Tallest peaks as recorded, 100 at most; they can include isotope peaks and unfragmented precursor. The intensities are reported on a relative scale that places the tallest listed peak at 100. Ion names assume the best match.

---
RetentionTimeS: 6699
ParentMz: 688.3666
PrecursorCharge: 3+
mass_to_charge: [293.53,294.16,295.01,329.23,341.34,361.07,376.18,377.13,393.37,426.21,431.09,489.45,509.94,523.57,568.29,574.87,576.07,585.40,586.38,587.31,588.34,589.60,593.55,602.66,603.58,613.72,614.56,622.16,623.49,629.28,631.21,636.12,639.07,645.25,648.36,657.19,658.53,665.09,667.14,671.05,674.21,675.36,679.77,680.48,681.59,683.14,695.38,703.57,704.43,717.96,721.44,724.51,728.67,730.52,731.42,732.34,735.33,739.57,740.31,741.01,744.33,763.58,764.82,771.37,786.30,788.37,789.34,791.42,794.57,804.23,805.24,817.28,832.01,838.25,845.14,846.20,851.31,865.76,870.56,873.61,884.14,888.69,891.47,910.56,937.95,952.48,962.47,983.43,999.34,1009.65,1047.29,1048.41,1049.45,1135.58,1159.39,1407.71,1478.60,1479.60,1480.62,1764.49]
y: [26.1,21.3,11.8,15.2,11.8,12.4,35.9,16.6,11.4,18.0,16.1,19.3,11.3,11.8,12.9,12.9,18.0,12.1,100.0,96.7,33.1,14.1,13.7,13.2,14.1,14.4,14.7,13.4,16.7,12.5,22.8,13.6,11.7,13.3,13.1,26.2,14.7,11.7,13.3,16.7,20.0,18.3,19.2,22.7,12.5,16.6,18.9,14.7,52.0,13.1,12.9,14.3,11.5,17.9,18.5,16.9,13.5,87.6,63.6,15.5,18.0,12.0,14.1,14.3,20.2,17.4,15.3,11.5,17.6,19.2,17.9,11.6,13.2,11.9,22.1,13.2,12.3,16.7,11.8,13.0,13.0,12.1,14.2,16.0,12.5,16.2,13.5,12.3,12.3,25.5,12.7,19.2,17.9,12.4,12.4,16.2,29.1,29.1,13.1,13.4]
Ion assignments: y4 2+ 329.23, y1 376.18, b4-NH3 431.09, y2 489.45, y3-H2O 568.29, b12 2+ 574.87, b6 576.07, y3 586.38, y4 657.19, b7-NH3 674.21, b15 2+ 739.57, y12 2+ 744.33, y5 or b8-H2O 786.30, b8 804.23, b9 891.47, b11 1047.29
Peptide matches:
- VFSNGADLSGVTEEAPLK[TMT6plex], probability 0.99
Mods: a TMT 6/10/11-plex tag on K18 | Chemical formula: C88[13C]4H148N21[15N]O31 | Theoretical neutral mass: 2062.0785 Da | Intensity explained: 23% | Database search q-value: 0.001 | Organism: Homo sapiens | Residues whose order the peaks leave open: V1-A6, D7-L8, G10-V11

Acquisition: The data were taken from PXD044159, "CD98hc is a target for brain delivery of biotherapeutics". Sample organism: Homo sapiens. Proteins were cut into peptides with trypsin. MS2 spectra: CID, acquired on Orbitrap Fusion. Fragments were measured at unit resolution, so match them within 0.5 m/z.